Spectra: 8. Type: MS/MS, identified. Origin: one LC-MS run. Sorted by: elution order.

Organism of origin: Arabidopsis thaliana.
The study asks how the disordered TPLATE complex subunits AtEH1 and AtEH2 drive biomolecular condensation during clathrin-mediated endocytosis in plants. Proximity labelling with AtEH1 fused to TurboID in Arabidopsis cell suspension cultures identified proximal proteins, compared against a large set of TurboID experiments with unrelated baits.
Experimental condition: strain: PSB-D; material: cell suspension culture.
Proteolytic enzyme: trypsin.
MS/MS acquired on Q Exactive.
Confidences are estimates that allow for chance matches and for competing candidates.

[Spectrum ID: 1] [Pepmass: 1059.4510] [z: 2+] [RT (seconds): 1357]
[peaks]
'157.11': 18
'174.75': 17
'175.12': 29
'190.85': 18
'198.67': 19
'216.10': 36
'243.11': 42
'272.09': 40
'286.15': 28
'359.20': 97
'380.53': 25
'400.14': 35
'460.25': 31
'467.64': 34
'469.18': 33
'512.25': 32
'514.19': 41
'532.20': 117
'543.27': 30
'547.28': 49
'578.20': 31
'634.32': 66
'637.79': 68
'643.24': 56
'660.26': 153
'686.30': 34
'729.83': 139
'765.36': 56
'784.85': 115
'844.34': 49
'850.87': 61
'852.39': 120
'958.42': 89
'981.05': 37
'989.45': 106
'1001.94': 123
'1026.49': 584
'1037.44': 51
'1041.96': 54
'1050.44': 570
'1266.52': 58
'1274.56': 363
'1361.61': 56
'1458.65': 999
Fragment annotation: 157.11 [y(1)-H2O+], 175.12 [y(1)+], 216.10 [int SQ], 243.11 [int QN], 272.09 [b(3)-H2O+], 359.20 [y(3)+], 400.14 [b(4)-H2O+], 460.25 [y(4)+], 514.19 [b(5)-H2O+], 532.20 [b(5)+], 547.28 [y(5)+], 634.32 [y(6)+], 637.79 [y(12)++], 643.24 [b(6)-NH3+], 660.26 [b(6)+], 729.83 [y(14)++], 765.36 [y(7)+], 784.85 [y(15)-H2O++], 844.34 [b(8)+], 852.39 [y(8)+], 958.42 [y(18)++], 989.45 [y(9)+], 1001.94 [y(19)++], 1050.44 [p-H2O++], 1266.52 [b(12)+], 1274.56 [y(12)+], 1361.61 [y(13)+], 1458.65 [y(14)+]
Possible peptides:
  DSSQNQPSPGMHSMSSTPSR - 0.99
Calculated mass: 2116.8902 Da; Precursor error: -1.3 ppm; Explained intensity: 77%; Order not fixed by the main ion series: S3-N5, P9-M11, P18-S19

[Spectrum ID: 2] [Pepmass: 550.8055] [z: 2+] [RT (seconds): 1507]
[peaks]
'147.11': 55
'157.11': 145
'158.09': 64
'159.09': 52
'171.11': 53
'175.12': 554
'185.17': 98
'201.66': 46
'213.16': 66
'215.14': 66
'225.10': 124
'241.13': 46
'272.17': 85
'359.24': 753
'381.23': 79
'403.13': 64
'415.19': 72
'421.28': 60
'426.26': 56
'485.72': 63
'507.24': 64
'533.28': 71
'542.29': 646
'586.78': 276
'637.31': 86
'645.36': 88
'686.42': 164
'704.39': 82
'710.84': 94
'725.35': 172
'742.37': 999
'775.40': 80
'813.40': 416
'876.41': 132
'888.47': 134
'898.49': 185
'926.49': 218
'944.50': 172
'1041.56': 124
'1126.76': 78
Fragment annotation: 158.09 [y(1)-NH3+], 175.12 [y(1)+], 185.17 [int LV-CO], 213.16 [int LV], 359.24 [y(3)+], 415.19 [b(3)+], 542.29 [p-NH3++], 686.42 [y(6)+], 725.35 [b(6)-NH3+], 742.37 [b(6)+], 813.40 [b(7)+], 898.49 [a(8)+], 926.49 [b(8)+], 944.50 [y(8)+]
Possible peptides:
  REELVDAIR - 0.99
Calculated mass: 1099.5986 Da; Precursor error: -1.9 ppm; Explained intensity: 67%; Order not fixed by the main ion series: L4-D6

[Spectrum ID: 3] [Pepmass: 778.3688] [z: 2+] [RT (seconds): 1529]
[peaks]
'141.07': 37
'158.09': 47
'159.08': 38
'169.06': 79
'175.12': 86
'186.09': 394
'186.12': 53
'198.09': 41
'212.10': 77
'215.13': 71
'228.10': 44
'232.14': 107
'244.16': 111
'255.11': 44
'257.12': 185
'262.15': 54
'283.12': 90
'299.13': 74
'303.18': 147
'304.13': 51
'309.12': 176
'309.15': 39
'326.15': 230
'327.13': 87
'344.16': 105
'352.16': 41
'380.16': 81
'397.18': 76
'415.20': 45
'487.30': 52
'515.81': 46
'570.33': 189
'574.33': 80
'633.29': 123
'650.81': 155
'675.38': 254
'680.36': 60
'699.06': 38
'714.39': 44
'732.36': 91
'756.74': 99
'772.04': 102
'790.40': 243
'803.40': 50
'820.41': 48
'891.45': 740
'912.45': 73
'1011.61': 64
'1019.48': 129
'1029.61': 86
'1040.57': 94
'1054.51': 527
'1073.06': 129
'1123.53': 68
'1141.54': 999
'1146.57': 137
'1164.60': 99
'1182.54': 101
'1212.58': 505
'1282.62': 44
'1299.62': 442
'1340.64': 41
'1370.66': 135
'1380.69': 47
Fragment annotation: 141.07 [int AS-H2O], 158.09 [a(2)+], 159.08 [int AS], 169.06 [b(2)-NH3+], 175.12 [y(1)+], 186.09 [b(2)+], 232.14 [y(2)+], 257.12 [b(3)+], 303.18 [y(3)+], 326.15 [b(4)-H2O+], 327.13 [b(4)-NH3+], 344.16 [b(4)+], 397.18 [b(5)-H2O+], 415.20 [b(5)+], 487.30 [y(5)+], 574.33 [y(6)+], 675.38 [y(7)+], 790.40 [y(8)+], 891.45 [y(9)+], 1054.51 [y(10)+], 1123.53 [y(11)-H2O+], 1141.54 [y(11)+], 1212.58 [y(12)+], 1299.62 [y(13)+], 1370.66 [y(14)+]
Possible peptides:
  ANASASYTDTSALAGR - 0.99
Calculated mass: 1554.7274 Da; Precursor error: -2.8 ppm; Explained intensity: 65%; Order not fixed by the main ion series: A1-N2, A12-L13

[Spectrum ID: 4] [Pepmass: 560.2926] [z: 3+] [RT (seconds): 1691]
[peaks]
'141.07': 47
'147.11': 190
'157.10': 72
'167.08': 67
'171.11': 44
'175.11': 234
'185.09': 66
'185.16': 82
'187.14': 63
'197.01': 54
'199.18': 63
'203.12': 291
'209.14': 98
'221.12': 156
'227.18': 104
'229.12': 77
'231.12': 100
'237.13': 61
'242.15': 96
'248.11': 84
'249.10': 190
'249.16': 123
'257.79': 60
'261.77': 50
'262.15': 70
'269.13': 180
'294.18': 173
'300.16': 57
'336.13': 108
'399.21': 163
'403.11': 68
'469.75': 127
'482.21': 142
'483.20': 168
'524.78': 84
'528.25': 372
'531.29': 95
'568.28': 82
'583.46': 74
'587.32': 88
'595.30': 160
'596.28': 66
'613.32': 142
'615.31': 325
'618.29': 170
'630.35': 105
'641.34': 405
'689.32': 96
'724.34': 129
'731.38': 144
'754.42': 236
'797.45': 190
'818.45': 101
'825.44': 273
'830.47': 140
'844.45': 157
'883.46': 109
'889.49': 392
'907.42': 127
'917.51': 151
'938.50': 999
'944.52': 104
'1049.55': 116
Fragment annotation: 157.10 [int PS-CO], 167.08 [int PS-H2O], 185.09 [int PS], 199.18 [int LI-CO], 227.18 [int LI], 242.15 [int IQ], 248.11 [b(2)-H2O+], 249.10 [b(2)-NH3+], 262.15 [y(2)+], 336.13 [b(3)-NH3+], 399.21 [y(3)+], 469.75 [y(8)++], 482.21 [b(4)-H2O+], 483.20 [b(4)-NH3+], 524.78 [y(9)-H2O++], 528.25 [y(4)+], 595.30 [b(5)-H2O+], 596.28 [b(5)-NH3+], 641.34 [y(5)+], 724.34 [b(6)-NH3+], 754.42 [y(6)+], 938.50 [y(8)+]
Possible peptides:
  QHSFIQPSLIEHSR - 0.99
Calculated mass: 1677.8587 Da; Precursor error: -1.6 ppm; Explained intensity: 42%; From protein: Inositol-tetrakisphosphate 1-kinase 1 (ITPK1, Q9SBA5); Protein positions: 20-33; Order not fixed by the main ion series: Q1-Q6, P7-S8, S13-R14

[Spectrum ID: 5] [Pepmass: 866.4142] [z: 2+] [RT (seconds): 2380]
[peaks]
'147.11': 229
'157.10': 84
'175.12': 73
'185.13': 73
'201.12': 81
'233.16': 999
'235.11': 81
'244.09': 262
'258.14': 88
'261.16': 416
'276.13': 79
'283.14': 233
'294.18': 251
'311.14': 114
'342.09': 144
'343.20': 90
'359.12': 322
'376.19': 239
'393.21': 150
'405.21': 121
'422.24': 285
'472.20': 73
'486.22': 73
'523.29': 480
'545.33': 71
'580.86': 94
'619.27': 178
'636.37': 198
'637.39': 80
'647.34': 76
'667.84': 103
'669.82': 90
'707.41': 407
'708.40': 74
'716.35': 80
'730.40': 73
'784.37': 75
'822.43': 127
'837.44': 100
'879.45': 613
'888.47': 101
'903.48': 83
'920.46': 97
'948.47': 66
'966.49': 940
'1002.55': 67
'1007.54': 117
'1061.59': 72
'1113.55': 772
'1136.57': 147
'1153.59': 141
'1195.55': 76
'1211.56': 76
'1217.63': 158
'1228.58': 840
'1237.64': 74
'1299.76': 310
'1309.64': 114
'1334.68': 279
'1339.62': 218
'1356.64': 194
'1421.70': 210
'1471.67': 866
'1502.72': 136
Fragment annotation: 147.11 [y(1)+], 185.13 [int AL], 233.16 [a(2)+], 235.11 [int FS], 244.09 [int DQ], 261.16 [b(2)+], 276.13 [int QF], 294.18 [y(2)+], 343.20 [int LTQ], 359.12 [int DQD], 376.19 [b(3)+], 405.21 [y(3)-NH3+], 422.24 [y(3)+], 472.20 [int LDQD], 523.29 [y(4)+], 619.27 [b(5)+], 636.37 [y(5)+], 669.82 [y(12)-H2O++], 707.41 [y(6)+], 784.37 [y(14)-NH3++], 822.43 [y(7)+], 879.45 [y(8)+], 948.47 [y(9)-H2O+], 966.49 [y(9)+], 1113.55 [y(10)+], 1211.56 [y(11)-NH3+], 1228.58 [y(11)+], 1339.62 [y(12)-NH3+], 1356.64 [y(12)+], 1471.67 [y(13)+]
Possible peptides:
  FLDQDFSGDALTQFK - 0.99
Calculated mass: 1730.8152 Da; Precursor error: -0.8 ppm; Explained intensity: 71%; Order not fixed by the main ion series: F1-L2

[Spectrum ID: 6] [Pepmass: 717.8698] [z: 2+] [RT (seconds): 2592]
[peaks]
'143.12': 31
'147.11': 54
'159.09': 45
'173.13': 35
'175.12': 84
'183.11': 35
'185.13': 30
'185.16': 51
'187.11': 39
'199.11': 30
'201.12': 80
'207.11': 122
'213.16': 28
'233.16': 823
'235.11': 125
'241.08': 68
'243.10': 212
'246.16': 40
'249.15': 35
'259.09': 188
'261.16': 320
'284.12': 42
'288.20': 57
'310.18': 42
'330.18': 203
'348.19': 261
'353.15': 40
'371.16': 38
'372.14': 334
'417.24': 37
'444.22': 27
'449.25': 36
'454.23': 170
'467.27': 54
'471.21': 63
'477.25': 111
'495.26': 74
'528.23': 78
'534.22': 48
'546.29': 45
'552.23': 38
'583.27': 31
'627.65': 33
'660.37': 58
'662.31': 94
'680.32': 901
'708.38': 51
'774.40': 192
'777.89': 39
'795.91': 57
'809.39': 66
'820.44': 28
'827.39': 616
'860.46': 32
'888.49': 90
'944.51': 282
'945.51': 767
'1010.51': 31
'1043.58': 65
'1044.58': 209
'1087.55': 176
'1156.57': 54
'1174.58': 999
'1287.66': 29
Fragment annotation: 147.11 [y(1)+], 173.13 [int IS-CO], 183.11 [int IS-H2O], 201.12 [int IS], 207.11 [int SF-CO], 233.16 [a(2)+], 235.11 [int SF], 261.16 [b(2)+], 284.12 [int PEG], 310.18 [y(2)+], 330.18 [b(3)-H2O+], 348.19 [b(3)+], 371.16 [int PEGS], 454.23 [y(4)+], 467.27 [a(4)+], 477.25 [b(4)-H2O+], 495.26 [b(4)+], 534.22 [int PEGSY], 583.27 [y(5)+], 662.31 [y(6)-H2O+], 680.32 [y(6)+], 809.39 [y(7)-H2O+], 827.39 [y(7)+], 1087.55 [y(9)+], 1156.57 [y(10)-H2O+], 1174.58 [y(10)+], 1287.66 [y(11)+]
Possible peptides:
  FISFLFPEGSYK - 0.99
Calculated mass: 1433.7231 Da; Precursor error: +1.4 ppm; Explained intensity: 61%; Order not fixed by the main ion series: G9-S10

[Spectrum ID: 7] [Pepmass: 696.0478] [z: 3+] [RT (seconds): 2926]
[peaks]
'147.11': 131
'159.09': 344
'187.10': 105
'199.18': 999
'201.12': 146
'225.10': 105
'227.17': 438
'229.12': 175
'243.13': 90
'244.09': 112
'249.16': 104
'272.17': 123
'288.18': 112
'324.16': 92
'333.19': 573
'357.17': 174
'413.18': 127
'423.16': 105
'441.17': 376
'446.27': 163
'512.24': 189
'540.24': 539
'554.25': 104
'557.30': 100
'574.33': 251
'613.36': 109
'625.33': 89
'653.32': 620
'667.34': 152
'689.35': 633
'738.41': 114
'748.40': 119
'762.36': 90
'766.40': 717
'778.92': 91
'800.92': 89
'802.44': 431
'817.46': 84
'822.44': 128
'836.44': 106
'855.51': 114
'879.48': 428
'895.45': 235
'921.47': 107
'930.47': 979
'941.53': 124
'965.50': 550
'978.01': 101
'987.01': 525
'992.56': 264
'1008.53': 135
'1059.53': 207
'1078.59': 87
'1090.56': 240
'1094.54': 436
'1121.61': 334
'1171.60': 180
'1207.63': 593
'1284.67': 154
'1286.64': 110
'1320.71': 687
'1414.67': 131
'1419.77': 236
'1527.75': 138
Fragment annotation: 147.11 [y(1)+], 159.09 [imm(W)], 199.18 [a(2)+], 201.12 [int LS], 225.10 [int SH], 227.17 [b(2)+], 229.12 [int ID], 243.13 [int LE], 244.09 [int DQ], 324.16 [int SHV], 333.19 [y(2)+], 357.17 [int IDQ], 441.17 [int SESH], 446.27 [y(3)+], 557.30 [y(4)-NH3+], 574.33 [y(4)+], 667.34 [b(6)+], 689.35 [y(5)+], 738.41 [a(7)+], 748.40 [b(7)-H2O+], 766.40 [b(7)+], 778.92 [y(12)++], 802.44 [y(6)+], 822.44 [y(13)++], 879.48 [b(8)+], 921.47 [y(15)-H2O++], 930.47 [y(15)++], 965.50 [y(7)+], 978.01 [y(16)-H2O++], 987.01 [y(16)++], 1094.54 [y(8)+], 1121.61 [b(10)+], 1207.63 [y(9)+], 1284.67 [b(11)+], 1320.71 [y(10)+], 1419.77 [y(11)+]
Possible peptides:
  ILSESHVILEYIDQIWK - 0.99
Calculated mass: 2085.1146 Da; Precursor error: +3.3 ppm; Explained intensity: 72%; Order not fixed by the main ion series: S3-E4

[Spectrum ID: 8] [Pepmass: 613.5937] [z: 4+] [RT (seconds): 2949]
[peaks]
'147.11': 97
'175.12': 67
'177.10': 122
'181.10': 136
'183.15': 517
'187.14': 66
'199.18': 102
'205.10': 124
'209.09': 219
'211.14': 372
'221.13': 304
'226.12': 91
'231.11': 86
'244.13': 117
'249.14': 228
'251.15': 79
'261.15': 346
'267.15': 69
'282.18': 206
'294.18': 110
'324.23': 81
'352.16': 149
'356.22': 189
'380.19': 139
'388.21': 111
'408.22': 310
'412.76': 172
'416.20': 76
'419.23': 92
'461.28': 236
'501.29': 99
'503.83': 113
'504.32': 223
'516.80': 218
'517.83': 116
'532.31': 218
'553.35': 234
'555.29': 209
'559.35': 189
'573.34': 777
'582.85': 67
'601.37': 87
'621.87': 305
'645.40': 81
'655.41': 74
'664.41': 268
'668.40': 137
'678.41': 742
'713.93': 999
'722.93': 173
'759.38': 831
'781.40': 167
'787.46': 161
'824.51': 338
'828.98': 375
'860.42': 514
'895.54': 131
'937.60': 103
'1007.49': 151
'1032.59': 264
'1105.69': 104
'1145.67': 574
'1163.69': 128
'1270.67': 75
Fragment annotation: 147.11 [y(1)+], 177.10 [int FG-CO], 183.15 [int PL-CO], 205.10 [int FG], 209.09 [b(2)-H2O+], 211.14 [int PL], 244.13 [y(2)-NH3+], 251.15 [int IH], 261.15 [y(2)+], 282.18 [int PIA], 324.23 [int LPL], 352.16 [int FGF], 380.19 [y(6)++], 388.21 [int IHH], 408.22 [y(3)+], 419.23 [b(4)-H2O+], 461.28 [int HLPI], 501.29 [int IIHH], 516.80 [b(9)-H2O++], 532.31 [b(5)-H2O+], 555.29 [y(4)+], 573.34 [b(10)-H2O++], 621.87 [b(11)-H2O++], 645.40 [b(6)-H2O+], 678.41 [b(12)-H2O++], 713.93 [b(13)-H2O++], 722.93 [b(13)++], 759.38 [y(6)+], 787.46 [b(14)-H2O++], 860.42 [y(7)+], 895.54 [b(8)-H2O+], 1007.49 [y(8)+], 1032.59 [b(9)-H2O+], 1145.67 [b(10)-H2O+], 1163.69 [b(10)+], 1270.67 [y(11)-H2O+]
Possible peptides:
  EPLPLIIHHLPIAFTFGFFNK - 0.90
Calculated mass: 2450.3515 Da; Precursor error: -2.3 ppm; Explained intensity: 70%; Order not fixed by the main ion series: E1-L10, P11-A13, F16-G17